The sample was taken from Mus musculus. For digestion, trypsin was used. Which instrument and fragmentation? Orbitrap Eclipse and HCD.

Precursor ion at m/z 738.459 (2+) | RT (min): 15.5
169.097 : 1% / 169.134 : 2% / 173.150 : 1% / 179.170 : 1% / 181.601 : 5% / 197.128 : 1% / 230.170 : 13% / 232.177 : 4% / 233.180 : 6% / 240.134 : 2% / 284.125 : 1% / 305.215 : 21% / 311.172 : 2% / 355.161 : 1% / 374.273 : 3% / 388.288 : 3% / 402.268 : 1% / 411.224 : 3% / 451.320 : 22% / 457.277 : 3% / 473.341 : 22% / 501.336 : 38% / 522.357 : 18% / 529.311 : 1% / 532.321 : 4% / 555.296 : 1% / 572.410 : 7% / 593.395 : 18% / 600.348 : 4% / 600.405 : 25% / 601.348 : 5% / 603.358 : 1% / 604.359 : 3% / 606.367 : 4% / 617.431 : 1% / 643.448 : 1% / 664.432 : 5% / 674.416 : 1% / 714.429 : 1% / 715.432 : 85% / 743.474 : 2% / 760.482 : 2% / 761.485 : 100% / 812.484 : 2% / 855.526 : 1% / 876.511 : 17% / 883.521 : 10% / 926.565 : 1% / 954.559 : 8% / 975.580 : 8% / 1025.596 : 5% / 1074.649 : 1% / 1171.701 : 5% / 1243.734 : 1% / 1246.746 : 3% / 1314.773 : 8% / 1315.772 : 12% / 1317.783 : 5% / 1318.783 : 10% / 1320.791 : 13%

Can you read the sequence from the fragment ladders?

For precursor m/z 738.459 and charge 2+: neutral mass 1474.903 Da.

y series, C-terminal end first, starting from the mass of water plus a proton (19.018):
y1 451.320: +432.302 = K(+304.21)
y2 522.357: +71.037 = A
y3 593.395: +71.038 = A
y4 664.432: +71.037 = A
y5 761.485: +97.053 = P
y6 876.511: +115.026 = D
y7 975.580: +99.069 = V
y8 1074.649: +99.069 = V
Beyond the last y ion, up to the whole peptide (MH+): 401.26 = P with the terminal +304.21

Beginning at a proton (1.007), read the b ions from the N-terminus:
b1 402.268: +401.261 = P with the terminal +304.21
b2 501.336: +99.068 = V
b3 600.405: +99.069 = V
b4 715.432: +115.027 = D
b5 812.484: +97.052 = P
b6 883.521: +71.037 = A
b7 954.559: +71.038 = A
b8 1025.596: +71.037 = A
The gap from the last b ion to the whole peptide (MH+, less water) is 432.30, which corresponds to K(+304.21)

The peptide that matches is (tmtpro)-PVVDPAAAK(tmtpro), with a calculated mass of 1474.900 Da.

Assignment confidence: 0.99
Matched peaks:
m/z 761.485: y5
m/z 715.432: b4
m/z 501.336: b2
m/z 600.405: b3
m/z 451.320: y1
m/z 473.341: a2
m/z 305.215: intact tag
m/z 593.395: y3
m/z 522.357: y2
m/z 876.511: y6
m/z 883.521: b6
m/z 954.559: b7
m/z 975.580: y7
m/z 572.410: a3
m/z 664.432: y4
m/z 1025.596: b8
m/z 374.273: a1
m/z 411.224: int. VVDP
m/z 240.134: int. PAA
m/z 812.484: b5
m/z 311.172: int. PAAA
m/z 855.526: a6
m/z 169.097: int. PA
m/z 1074.649: y8
m/z 402.268: b1
m/z 284.125: int. DPA
m/z 529.311: y8-NH3 2+
m/z 926.565: a7
m/z 355.161: int. DPAA